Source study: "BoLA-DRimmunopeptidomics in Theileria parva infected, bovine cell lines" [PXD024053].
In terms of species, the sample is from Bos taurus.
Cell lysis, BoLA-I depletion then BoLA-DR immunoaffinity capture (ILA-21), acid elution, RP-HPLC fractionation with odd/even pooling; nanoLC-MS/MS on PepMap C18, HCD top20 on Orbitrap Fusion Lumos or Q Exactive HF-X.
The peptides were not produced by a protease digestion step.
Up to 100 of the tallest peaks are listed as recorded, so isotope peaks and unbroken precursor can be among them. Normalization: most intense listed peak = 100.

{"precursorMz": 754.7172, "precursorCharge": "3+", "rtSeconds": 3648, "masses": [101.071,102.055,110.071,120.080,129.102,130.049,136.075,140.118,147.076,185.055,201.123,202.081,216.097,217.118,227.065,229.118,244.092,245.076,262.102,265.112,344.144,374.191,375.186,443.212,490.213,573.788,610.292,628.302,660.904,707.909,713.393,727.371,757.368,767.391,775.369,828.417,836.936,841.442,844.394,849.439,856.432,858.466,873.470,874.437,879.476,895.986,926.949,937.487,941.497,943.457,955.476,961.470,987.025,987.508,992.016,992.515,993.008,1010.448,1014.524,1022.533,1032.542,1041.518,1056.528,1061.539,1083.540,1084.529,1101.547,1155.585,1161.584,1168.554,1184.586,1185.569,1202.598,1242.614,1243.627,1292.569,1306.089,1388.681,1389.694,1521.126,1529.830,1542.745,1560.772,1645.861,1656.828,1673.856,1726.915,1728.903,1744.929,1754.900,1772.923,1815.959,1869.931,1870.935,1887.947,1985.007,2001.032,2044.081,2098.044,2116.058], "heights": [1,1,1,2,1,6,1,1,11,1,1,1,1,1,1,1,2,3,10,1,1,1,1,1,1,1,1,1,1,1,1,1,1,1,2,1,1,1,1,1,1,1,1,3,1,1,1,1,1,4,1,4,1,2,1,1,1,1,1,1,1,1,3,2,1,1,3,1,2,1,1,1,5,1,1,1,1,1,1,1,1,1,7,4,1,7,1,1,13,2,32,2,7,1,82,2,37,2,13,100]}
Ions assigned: imm Q (101.071), a1 (102.055), imm F (120.080), y1-NH3 (130.049), y1 (147.076), internal VT (201.123), a2 (216.097), b2-NH3 (227.065), internal DL (229.118), b2 (244.092), y2-NH3 (245.076), y2 (262.102), internal DLD (344.144), y3 (375.186), internal VDLD (443.212), y4 (490.213), b5-H2O (610.292), b5 (628.302), b6 (775.369), b14-H2O(2+) (828.417), y7-NH3 (841.442), b7-H2O (856.432), y7 (858.466), b7 (874.437), b8-H2O (943.457), b8 (961.470), y8 (987.508), b17-H2O(2+) (992.016), b17-NH3(2+) (992.515), y9-H2O (1083.540), y9-NH3 (1084.529), y9 (1101.547), b10 (1161.584), y10-H2O (1184.586), y10-NH3 (1185.569), y10 (1202.598), b13 (1560.772), a14 (1645.861), b14-NH3 (1656.828), b14 (1673.856), a15 (1744.929), b15-H2O (1754.900), b15 (1772.923), b16-H2O (1869.931), b16-H2O iso1 (1870.935), b16 (1887.947), b17 (2001.032), b18-H2O (2098.044), b18 (2116.058)
Sequences that fit: {"ENDRIFVSVTNERLVDLDQ": "confident, 99%"}
PTMs: none
Theoretical neutral mass: 2261.1288 Da
Mass error: +0.4 ppm
Explained intensity: 91%
Cleavages seen: 15 of 18
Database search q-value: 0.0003
Order not shown by the fragments: E1-N2, D3-I5